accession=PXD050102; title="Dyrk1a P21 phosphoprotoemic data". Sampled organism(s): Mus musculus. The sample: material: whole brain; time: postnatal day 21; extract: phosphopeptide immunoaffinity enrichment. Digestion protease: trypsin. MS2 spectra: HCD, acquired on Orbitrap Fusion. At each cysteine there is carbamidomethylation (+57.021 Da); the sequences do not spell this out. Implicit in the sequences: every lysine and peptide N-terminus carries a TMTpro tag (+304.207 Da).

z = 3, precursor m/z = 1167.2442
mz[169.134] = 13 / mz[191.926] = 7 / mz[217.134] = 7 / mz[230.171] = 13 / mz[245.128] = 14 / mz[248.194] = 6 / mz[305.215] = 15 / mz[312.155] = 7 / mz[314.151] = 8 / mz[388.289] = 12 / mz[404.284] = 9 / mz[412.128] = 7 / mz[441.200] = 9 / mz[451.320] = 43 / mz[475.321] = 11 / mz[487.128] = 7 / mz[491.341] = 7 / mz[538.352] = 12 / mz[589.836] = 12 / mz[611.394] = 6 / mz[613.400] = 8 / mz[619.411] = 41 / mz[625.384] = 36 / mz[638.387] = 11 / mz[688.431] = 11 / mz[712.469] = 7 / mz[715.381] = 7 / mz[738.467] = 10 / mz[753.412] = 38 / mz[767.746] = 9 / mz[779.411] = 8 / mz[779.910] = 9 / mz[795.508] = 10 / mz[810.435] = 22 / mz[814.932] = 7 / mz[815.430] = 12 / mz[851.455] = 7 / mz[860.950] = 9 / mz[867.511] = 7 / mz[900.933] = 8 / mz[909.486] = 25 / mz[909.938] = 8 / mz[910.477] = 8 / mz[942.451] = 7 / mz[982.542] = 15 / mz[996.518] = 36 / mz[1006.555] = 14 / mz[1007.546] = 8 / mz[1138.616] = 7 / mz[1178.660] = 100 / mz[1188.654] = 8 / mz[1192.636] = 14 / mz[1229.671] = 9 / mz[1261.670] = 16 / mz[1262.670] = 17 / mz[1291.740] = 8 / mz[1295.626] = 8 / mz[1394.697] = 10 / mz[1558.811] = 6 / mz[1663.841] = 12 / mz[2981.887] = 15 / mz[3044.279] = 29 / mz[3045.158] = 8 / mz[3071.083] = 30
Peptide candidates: {"VSTTTDSPVS[+79.9663]PAQAAS[+79.9663]PFIPVDELSSK": "99%"}
Modifications: phosphorylation on S10 and phosphorylation on S16
Elemental formula: C135[13C]14H243N31[15N]4O56P2
Mass error: +1.1 ppm
Bond coverage: 12 of 26
Residues whose order the peaks leave open: S2-D6, P8-V9, S10-F18, P20-V21
Ions assigned: whole tag (305.215), PVD internal (312.155), b1 (404.284), S[+79.9663]PF internal (412.128), PVDE internal (441.200), y1 (451.320), y2 (538.352), y8++ (589.836), y3 (625.384), y4 (738.467), y5 (867.511), b6 (909.486), y6 (982.542), b7 (996.518), y8 (1178.660), b9 (1192.636), b10-H3PO4 (1261.670), b10-H3PO4 iso1 (1262.670), y9 (1291.740)